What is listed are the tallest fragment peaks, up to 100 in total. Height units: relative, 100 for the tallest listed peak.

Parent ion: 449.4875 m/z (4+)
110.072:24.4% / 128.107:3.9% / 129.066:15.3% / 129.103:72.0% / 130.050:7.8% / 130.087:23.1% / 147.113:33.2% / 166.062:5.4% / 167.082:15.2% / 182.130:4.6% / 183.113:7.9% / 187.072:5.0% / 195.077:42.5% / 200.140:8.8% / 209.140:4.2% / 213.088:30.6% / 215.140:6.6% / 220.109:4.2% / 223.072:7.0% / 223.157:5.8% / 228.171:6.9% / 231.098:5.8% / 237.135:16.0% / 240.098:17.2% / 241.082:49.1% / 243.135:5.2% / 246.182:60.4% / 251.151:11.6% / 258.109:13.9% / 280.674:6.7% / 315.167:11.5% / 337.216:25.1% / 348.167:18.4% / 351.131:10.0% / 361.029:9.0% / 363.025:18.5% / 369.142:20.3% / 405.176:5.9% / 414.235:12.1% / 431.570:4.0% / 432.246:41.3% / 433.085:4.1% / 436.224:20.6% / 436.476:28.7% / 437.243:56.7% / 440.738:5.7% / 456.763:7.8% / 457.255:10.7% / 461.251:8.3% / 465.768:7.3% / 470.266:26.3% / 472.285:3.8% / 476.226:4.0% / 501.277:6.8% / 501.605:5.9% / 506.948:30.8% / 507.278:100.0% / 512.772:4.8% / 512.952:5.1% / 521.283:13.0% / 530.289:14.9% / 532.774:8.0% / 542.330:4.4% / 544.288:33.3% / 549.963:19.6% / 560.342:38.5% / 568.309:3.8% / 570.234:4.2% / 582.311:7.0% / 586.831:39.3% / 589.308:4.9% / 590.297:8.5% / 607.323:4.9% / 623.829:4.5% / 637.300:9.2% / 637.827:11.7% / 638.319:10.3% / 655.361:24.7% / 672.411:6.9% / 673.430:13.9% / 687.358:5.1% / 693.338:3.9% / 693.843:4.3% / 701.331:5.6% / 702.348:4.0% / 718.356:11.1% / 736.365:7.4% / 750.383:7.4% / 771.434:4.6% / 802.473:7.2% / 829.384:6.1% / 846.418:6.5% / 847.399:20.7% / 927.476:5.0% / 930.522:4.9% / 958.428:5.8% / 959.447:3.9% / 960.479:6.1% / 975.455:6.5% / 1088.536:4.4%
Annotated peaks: 147.113 is y1 | 246.182 is y2 | 432.246 is y4 | 560.342 is y5 | 280.674 is y5^2 | 673.430 is y6 | 337.216 is y6^2 | 802.473 is y7 | 930.522 is y8 | 465.768 is y8^2 | 530.289 is y9^2 | 586.831 is y10^2 | 655.361 is y11^2 | 437.243 is y11^3 | 470.266 is y12^3 | 512.952 is y13^3 | 736.365 is b6 | 129.103 is y1-H2O | 130.087 is y1-NH3 | 228.171 is y2-H2O | 414.235 is y4-H2O | 542.330 is y5-H2O | 456.763 is y8-H2O^2 | 457.255 is y8-NH3^2 | 521.283 is y9-H2O^2 | 241.082 is b2-H2O | 369.142 is b3-H2O | 718.356 is b6-H2O | 847.399 is b7-H2O | 975.455 is b8-H2O | 702.348 is b12-NH3^2 | 231.098 is a2 | 187.072 is GE internal | 209.140 is VH-CO internal | 215.140 is LE-CO internal | 223.157 is HL-CO internal | 237.135 is VH internal | 240.098 is EQ-H2O internal | 243.135 is LE internal | 251.151 is HL internal | 258.109 is EQ internal | 315.167 is KGE internal | 110.072 is imm(H)
Candidates, best first:
* EEQVHLEQEIKGEVK 0.99
Modified residues: none | Elemental formula: C77H127N21O28 | Theoretical neutral mass: 1793.9159 Da | Precursor error: +2.8 ppm | Matched intensity: 55% | Bond coverage: 12 of 14 | From protein: Macrophage scavenger receptor types I and II (MSR1, P21757) | Species: Homo sapiens | Neutral mass: 1793.921 Da

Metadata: Biological source: Homo sapiens. The proteins were cleaved with trypsin. Fragmentation method: HCD.